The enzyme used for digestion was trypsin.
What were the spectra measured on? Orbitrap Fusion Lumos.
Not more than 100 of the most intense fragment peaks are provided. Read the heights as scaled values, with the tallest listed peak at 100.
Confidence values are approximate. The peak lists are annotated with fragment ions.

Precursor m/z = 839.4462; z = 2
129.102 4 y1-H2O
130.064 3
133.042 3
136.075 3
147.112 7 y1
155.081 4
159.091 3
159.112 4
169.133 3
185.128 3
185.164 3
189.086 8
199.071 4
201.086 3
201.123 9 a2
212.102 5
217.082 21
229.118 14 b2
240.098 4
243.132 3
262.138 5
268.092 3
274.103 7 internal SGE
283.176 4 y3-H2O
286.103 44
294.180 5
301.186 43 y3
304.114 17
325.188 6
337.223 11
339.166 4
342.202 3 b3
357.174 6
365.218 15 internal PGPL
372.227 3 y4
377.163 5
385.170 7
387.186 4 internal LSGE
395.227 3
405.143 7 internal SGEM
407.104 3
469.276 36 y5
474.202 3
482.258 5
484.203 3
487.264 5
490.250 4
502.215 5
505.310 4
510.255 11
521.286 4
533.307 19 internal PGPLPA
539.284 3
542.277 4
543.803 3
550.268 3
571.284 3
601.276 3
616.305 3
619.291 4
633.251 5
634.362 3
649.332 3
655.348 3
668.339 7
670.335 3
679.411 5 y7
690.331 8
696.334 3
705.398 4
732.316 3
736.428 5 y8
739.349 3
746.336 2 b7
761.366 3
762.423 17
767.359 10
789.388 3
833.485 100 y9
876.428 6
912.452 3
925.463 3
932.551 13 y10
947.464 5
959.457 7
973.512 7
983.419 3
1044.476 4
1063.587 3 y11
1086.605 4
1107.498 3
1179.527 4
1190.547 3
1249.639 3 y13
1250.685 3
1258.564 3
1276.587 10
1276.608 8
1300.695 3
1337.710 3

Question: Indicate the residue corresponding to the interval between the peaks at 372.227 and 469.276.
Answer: Between the peaks lies a gap of 97.049, matching proline (P), for which the residue mass is 97.053.

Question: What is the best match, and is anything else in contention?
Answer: {"LDLSGEMVPGPLPAPGK": "confident"}

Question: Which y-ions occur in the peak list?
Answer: y1, y3, y4, y5, y7, y8, y9, y10, y11 and y13.

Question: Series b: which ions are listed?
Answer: b2, b3 and b7.